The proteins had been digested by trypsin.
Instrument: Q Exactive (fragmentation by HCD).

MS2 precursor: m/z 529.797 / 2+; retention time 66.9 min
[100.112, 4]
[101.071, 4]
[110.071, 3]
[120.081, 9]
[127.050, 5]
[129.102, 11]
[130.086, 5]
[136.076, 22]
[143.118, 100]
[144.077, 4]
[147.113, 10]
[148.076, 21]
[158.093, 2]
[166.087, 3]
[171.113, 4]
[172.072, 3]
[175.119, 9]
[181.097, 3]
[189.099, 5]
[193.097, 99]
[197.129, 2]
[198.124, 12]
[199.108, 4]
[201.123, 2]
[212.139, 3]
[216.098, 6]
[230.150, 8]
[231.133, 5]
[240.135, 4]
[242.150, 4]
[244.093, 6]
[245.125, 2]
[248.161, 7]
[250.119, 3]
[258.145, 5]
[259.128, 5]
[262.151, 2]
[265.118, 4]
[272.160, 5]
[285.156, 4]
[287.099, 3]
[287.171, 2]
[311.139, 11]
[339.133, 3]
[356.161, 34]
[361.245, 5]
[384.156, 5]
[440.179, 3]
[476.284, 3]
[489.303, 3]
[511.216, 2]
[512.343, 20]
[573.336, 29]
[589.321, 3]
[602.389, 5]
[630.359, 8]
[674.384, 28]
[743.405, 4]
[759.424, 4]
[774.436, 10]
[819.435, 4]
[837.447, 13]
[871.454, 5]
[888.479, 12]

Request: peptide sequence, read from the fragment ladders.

Precursor: m/z 529.797; charge: 2+; neutral mass: 1057.579 Da.

Series: y; read from: C-terminus; start: water plus a proton (19.018):
y1 147.113: +128.095 = K
y2 248.161: +101.048 = T
y3 361.245: +113.084 = L/I
y4 489.303: +128.058 = Q
y5 602.389: +113.086 = L/I
y7 774.436: +172.047 = a gap that fits D + G (order open)
y8 888.479: +114.043 = N
Subtract the last y ion from the whole peptide (MH+): 170.11 = L/I with the terminal +57.02

b series from the N-terminal end, starting value H+ (1.007):
b1 171.113: +170.106 = L/I with the terminal +57.02
b2 285.156: +114.043 = N

Result: [Carbamidomethyl]-LN{172.047}LQLTK, incomplete where a mass is shown. Mass does not tell L from I, so L stands for either.

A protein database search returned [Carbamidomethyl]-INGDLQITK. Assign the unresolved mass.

The gap of 172.047 is GD, calculated 172.048.
Total: 1057.577 Da calculated, 1057.579 Da from the precursor.

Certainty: probable
Peak assignments: 101.071 is Imm-Q, 129.102 is y1-H2O, 130.086 is y1-NH3, 143.118 is a1, 147.113 is y1, 171.113 is b1, 230.150 is y2-H2O, 231.133 is y2-NH3, 248.161 is y2, 285.156 is b2, 287.099 is internal NGD, 361.245 is y3, 440.179 is b4-NH3, 489.303 is y4, 602.389 is y5, 774.436 is y7, 871.454 is y8-NH3, 888.479 is y8